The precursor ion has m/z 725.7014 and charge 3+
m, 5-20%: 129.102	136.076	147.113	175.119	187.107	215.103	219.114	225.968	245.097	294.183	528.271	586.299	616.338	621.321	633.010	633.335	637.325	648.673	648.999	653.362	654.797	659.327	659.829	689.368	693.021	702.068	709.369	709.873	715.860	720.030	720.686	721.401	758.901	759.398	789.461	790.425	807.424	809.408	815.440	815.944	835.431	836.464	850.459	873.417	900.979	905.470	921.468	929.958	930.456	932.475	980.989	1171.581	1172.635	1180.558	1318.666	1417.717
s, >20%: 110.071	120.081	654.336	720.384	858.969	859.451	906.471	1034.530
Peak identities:
ion	m/z
y(1)	175.12
y(7)	835.43
y(8)	906.47
y(9)	1034.53
y(10)	1171.58
y(10)++	586.30
y(11)	1318.67
y(11)++	659.83
y(12)	1417.72
y(12)++	709.37
y(13)++	758.90
y(14)++	815.44
y(15)++	858.97
y(16)++	932.48
y(17)++	980.99
y(17)+++	654.34
b(2)	215.10
y(15)-NH3++	850.46
a(2)	187.11
precursor-NH3+++	720.03
H immonium	110.07
F immonium	120.08
y(12)++ isotope	709.87
y(13)++ isotope	759.40
y(14)++ isotope	815.94
First choice: VDPM(ox)SIVVFHQADVGEFIR (confidence 0.99)
Modified residues: oxidation on M4
Chemical formula: C98H151N25O29S
Mass error: -0.3 ppm
Bonds covered: 12 of 18
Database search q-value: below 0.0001
Precursor neutral mass: 2174.082 Da
Order not shown by the fragments: V1-D2, D13-I18

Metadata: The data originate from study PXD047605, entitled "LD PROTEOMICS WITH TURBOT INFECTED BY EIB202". This sample is of Scophthalmus maximus origin. Recorded for this sample: material: liver lipid droplets; time: 48 hours post-injection; treatment: PBS injection (control). Proteolysis was carried out with trypsin. Precursors were fragmented using HCD; instrument: Q Exactive HF.